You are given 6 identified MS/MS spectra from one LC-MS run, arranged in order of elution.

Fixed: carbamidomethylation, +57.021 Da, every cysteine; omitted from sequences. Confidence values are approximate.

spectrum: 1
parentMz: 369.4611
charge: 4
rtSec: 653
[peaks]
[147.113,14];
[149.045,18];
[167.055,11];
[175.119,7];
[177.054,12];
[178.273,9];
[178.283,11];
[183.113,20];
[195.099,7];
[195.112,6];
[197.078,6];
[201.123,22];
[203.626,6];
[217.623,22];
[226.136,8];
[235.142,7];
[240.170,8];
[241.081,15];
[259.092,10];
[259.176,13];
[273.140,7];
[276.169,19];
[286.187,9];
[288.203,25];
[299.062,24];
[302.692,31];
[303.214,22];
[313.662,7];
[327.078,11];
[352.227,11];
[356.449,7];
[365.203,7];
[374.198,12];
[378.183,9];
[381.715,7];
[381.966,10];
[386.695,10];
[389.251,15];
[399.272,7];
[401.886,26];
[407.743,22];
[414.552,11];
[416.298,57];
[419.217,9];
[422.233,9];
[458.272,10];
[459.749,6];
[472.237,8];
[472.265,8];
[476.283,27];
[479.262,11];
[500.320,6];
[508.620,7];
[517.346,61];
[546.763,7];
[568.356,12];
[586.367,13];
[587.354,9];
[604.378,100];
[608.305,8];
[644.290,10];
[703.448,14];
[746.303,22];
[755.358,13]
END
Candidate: KKQEEEVSTLRK - 0.99
Mods: none
Calculated mass: 1473.8151 Da
Precursor neutral mass: 1473.815 Da
Peak assignments:
147.113	y(1)
240.170	b(2)-NH3
241.081	internal EE-H2O
259.092	internal EE
259.176	y(4)^2
286.187	y(2)-NH3
302.692	y(5)^2
303.214	y(2)
313.662	b(5)-NH3^2
352.227	y(6)^2
365.203	precursor-NH3^4
378.183	b(6)-NH3^2
386.695	b(6)^2
399.272	y(3)-NH3
407.743	y(7)-H2O^2
416.298	y(3)
458.272	internal STLR
472.265	y(8)-H2O^2
500.320	y(4)-NH3
517.346	y(4)
586.367	y(5)-H2O
587.354	y(5)-NH3
604.378	y(5)
703.448	y(6)
755.358	b(6)-NH3

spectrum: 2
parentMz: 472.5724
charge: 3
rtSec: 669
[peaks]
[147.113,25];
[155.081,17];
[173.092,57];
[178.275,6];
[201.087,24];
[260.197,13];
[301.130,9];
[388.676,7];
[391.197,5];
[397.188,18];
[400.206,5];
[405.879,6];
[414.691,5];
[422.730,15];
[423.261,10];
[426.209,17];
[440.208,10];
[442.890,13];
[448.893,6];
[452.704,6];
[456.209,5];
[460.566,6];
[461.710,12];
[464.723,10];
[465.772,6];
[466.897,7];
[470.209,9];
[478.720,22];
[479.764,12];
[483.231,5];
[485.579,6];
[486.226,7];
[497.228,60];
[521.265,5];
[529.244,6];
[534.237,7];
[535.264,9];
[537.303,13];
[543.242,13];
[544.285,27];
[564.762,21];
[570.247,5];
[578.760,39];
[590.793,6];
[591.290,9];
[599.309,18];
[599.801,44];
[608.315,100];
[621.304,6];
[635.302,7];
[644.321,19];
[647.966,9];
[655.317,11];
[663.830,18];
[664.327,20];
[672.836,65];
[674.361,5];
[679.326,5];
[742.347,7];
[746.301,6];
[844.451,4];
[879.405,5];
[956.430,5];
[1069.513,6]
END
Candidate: AEQERQHNYLK - 0.99
Mods: none
Calculated mass: 1414.6953 Da
Precursor neutral mass: 1414.695 Da
Peak assignments:
147.113	y(1)
173.092	a(2)
201.087	b(2)
260.197	y(2)
391.197	internal NYL
405.879	y(9)^3
423.261	y(3)
440.208	b(7)^2
448.893	y(10)^3
466.897	precursor-NH3^3
479.764	y(7)^2
497.228	b(8)^2
537.303	y(4)
544.285	y(8)^2
570.247	b(9)-NH3^2
578.760	b(9)^2
599.309	y(9)-H2O^2
599.801	y(9)-NH3^2
608.315	y(9)^2
635.302	b(10)^2
663.830	y(10)-H2O^2
664.327	y(10)-NH3^2
672.836	y(10)^2
674.361	y(5)
742.347	b(6)
879.405	b(7)

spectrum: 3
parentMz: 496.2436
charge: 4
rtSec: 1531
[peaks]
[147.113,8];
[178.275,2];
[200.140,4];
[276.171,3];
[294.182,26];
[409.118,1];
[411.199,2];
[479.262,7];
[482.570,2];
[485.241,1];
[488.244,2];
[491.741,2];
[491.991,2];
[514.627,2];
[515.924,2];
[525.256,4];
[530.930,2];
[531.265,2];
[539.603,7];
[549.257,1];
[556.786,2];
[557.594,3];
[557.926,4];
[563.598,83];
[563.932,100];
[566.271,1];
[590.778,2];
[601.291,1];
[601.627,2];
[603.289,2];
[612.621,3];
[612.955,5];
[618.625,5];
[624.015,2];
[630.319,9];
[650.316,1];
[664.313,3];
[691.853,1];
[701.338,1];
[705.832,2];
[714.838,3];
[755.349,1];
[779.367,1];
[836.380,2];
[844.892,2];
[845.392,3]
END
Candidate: YSRREEYRGFTQDFK - 0.90
Mods: none
Calculated mass: 1980.9442 Da
Precursor neutral mass: 1980.945 Da
Peak assignments:
147.113	y(1)
276.171	y(2)-H2O
294.182	y(2)
411.199	b(6)^2
482.570	b(11)^3
491.741	precursor-H2O^4
491.991	precursor-NH3^4
525.256	b(12)^3
563.598	b(13)^3
563.932	b(13)^3+i
590.778	b(9)-NH3^2
612.621	b(14)^3
612.955	b(14)^3+i
664.313	b(10)-NH3^2
714.838	b(11)-NH3^2
836.380	b(13)-NH3^2
844.892	b(13)^2
845.392	b(13)^2+i

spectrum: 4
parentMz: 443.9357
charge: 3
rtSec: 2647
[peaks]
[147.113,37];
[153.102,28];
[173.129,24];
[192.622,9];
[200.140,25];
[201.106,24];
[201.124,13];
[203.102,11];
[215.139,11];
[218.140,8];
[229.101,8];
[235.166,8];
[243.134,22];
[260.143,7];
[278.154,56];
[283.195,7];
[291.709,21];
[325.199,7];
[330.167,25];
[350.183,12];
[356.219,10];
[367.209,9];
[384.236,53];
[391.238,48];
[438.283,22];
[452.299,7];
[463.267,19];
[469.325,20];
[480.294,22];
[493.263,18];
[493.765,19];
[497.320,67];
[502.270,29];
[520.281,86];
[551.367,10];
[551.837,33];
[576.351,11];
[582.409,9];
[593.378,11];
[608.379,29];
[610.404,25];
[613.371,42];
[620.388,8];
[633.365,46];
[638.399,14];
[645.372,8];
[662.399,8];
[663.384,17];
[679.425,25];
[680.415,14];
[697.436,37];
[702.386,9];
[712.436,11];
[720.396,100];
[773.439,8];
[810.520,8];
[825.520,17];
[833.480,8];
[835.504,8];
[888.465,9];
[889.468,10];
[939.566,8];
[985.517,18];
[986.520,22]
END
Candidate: NLRILSLELMK - 0.99
Mods: none
Calculated mass: 1328.7850 Da
Precursor neutral mass: 1328.785 Da
Peak assignments:
147.113	y(1)
173.129	internal LS-CO
192.622	b(3)^2
200.140	a(2)
201.124	internal LS
215.139	internal LE-CO
243.134	internal LE
260.143	y(2)-H2O
278.154	y(2)
330.167	internal SLE
356.219	internal LEL
367.209	b(3)-NH3
384.236	b(3)
391.238	y(3)
469.325	a(4)
480.294	b(4)-NH3
497.320	b(4)
502.270	y(4)-H2O
520.281	y(4)
551.837	y(9)^2
582.409	a(5)
593.378	b(5)-NH3
608.379	y(10)^2
610.404	b(5)
633.365	y(5)
679.425	b(6)-H2O
680.415	b(6)-NH3
697.436	b(6)
702.386	y(6)-H2O
720.396	y(6)
810.520	b(7)
833.480	y(7)
939.566	b(8)

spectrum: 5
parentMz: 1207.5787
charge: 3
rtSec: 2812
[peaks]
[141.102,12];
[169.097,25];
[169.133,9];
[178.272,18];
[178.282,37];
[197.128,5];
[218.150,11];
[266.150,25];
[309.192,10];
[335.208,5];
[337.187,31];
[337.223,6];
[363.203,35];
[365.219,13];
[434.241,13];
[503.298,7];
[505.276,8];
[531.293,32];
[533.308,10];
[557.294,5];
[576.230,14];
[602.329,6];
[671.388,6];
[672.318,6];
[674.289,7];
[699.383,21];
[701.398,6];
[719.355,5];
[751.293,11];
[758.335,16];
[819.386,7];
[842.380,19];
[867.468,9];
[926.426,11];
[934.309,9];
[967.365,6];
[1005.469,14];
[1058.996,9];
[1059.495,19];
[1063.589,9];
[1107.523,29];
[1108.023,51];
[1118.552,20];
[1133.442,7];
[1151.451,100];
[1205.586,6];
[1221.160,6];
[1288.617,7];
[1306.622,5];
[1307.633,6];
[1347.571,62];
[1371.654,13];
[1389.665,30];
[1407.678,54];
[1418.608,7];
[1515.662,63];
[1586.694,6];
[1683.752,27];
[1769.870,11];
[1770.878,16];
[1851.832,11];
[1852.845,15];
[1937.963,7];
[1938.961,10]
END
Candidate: KAEDLDFWLSTTPPPAPAPAPAPVPSTDECEDAK - 0.99
Mods: only the fixed ones
Calculated mass: 3619.7028 Da
Precursor neutral mass: 3619.714 Da
Peak assignments:
141.102	internal PA-CO
169.097	internal PA
169.133	internal PV-CO
197.128	internal PV
218.150	y(2)
266.150	internal PPA
337.187	internal PAPA
363.203	internal PPPA
365.219	internal PAPV
434.241	internal PPAPA
505.276	internal PAPAPA
531.293	internal PPPAPA
533.308	internal PAPAPV
557.294	b(5)
576.230	y(10)^2
672.318	b(6)
674.289	y(12)^2
751.293	y(6)
758.335	y(14)^2
819.386	b(7)
842.380	y(16)^2
926.426	y(18)^2
967.365	y(8)
1005.469	b(8)
1058.996	y(21)^2
1059.495	y(21)^2+i
1107.523	y(22)^2
1108.023	y(22)^2+i
1118.552	b(9)
1133.442	y(10)-H2O
1151.451	y(10)
1205.586	b(10)
1288.617	b(11)-H2O
1306.622	b(11)
1307.633	b(11)+i
1347.571	y(12)
1389.665	b(12)-H2O
1407.678	b(12)
1418.608	y(13)
1515.662	y(14)
1586.694	y(15)
1683.752	y(16)
1769.870	b(16)
1770.878	b(16)+i
1851.832	y(18)
1852.845	y(18)+i
1937.963	b(18)
1938.961	b(18)+i

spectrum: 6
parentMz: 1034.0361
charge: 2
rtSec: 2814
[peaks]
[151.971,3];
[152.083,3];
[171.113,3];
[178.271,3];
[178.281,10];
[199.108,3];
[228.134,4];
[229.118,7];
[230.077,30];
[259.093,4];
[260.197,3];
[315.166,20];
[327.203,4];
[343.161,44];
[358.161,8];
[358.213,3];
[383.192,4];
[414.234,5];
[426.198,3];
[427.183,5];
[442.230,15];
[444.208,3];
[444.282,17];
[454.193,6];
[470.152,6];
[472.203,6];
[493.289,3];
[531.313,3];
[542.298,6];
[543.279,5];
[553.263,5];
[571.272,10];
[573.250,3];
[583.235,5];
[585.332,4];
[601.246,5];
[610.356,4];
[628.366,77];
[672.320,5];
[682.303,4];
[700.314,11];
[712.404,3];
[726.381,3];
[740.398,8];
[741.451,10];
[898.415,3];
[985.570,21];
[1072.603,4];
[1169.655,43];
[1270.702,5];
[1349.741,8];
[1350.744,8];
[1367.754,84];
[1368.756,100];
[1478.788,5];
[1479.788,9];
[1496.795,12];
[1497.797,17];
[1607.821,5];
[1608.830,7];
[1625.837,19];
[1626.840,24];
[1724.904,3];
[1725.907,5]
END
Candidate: DGGLVEEPTPSPFLPSPSLK - 0.99
Mods: none
Calculated mass: 2066.0572 Da
Precursor neutral mass: 2066.058 Da
Peak assignments:
171.113	internal GL
199.108	internal PT
228.134	internal GGL
229.118	internal VE
230.077	b(3)
259.093	internal EE
260.197	y(2)
315.166	a(4)
327.203	internal GGLV
343.161	b(4)
358.161	internal VEE
358.213	internal PFL
383.192	internal PTPS
414.234	a(5)
442.230	b(5)
444.282	y(4)
531.313	y(5)
542.298	internal PSPFL
543.279	a(6)
553.263	b(6)-H2O
571.272	b(6)
585.332	y(11)^2
610.356	y(6)-H2O
628.366	y(6)
672.320	a(7)
682.303	b(7)-H2O
700.314	b(7)
741.451	y(7)
898.415	b(9)
985.570	y(9)
1072.603	y(10)
1169.655	y(11)
1270.702	y(12)
1349.741	y(13)-H2O
1350.744	y(13)-H2O+i
1367.754	y(13)
1368.756	y(13)+i
1478.788	y(14)-H2O
1479.788	y(14)-H2O+i
1496.795	y(14)
1497.797	y(14)+i
1607.821	y(15)-H2O
1608.830	y(15)-H2O+i
1625.837	y(15)
1626.840	y(15)+i
1724.904	y(16)
1725.907	y(16)+i

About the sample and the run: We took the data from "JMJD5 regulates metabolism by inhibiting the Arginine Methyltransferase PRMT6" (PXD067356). Organisms in this study: Homo sapiens and Mus musculus. Sample details: genotype: JMJD5 catalytically dead mutant. Cleaved with trypsin. Tandem mass spectra were obtained on Orbitrap Fusion Lumos by means of HCD fragmentation.